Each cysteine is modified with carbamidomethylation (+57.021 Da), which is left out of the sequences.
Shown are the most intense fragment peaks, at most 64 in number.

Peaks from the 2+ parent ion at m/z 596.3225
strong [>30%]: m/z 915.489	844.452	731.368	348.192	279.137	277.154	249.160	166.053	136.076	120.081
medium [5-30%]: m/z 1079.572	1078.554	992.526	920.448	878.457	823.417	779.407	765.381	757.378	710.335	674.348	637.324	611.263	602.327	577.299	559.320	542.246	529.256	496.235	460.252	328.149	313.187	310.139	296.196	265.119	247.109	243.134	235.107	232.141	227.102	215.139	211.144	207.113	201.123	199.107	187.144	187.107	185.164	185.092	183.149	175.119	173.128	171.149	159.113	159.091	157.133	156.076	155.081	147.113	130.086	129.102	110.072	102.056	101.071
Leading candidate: IYAIGDVVEGR
Confidence: 99%
Theoretical neutral mass: 1190.6295 Da | Bond coverage: 9 of 10 | Source protein: Thioredoxin reductase 2, mitochondrial (TXNRD2, Q9NNW7) | Organism: Homo sapiens | Measured neutral mass: 1190.630 Da | Residues the ladder does not order: V8-E9
Explained peaks:
102.056 imm. E
136.076 imm. Y
175.119 y1
207.113 YA-CO internal
232.141 y2
235.107 YA internal
249.160 a2
277.154 b2
348.192 b3
460.252 y4
559.320 y5
674.348 y6
731.368 y7
844.452 y8
915.489 y9
1078.554 y10

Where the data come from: The sample comes from Homo sapiens. Fragmentation by HCD.